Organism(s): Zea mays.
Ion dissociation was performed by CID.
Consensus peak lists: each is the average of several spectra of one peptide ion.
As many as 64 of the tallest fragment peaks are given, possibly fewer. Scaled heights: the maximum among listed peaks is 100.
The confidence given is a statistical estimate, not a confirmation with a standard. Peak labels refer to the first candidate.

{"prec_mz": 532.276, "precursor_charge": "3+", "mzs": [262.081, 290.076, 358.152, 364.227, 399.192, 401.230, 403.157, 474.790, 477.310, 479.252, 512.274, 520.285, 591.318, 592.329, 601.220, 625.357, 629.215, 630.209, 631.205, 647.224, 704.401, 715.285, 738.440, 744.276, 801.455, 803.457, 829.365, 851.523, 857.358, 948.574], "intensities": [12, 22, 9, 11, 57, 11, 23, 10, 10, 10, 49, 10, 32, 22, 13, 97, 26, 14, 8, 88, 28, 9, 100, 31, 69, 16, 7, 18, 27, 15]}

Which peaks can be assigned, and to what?
262.081 -> a2; 290.076 -> b2; 358.152 -> internal LED; 364.227 -> internal LIH; 399.192 -> y3; 403.157 -> b3; 474.790 -> y8^2; 477.310 -> internal ILIH; 479.252 -> internal LIHD; 512.274 -> y4; 625.357 -> y5; 629.215 -> b5-18; 630.209 -> b5-18 M+1; 631.205 -> b5-18 M+2; 647.224 -> b5; 738.440 -> y6; 744.276 -> b6; 829.365 -> a7; 851.523 -> y7; 857.358 -> b7; 948.574 -> y8

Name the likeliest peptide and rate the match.
1. C[Carbamidomethyl]ELEDPLILIHDK (prob. 99%)

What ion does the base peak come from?
Identity of m/z 738.440: y6 - the last 6 residues (ILIHDK), charge 1+.

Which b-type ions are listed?
b2, b3, b5, b6 and b7.

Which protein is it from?
Chaperonin CPN60-1, mitochondrial (CPN60I, P29185), residues 246 to 258 (other genes whose proteins hold it: 1).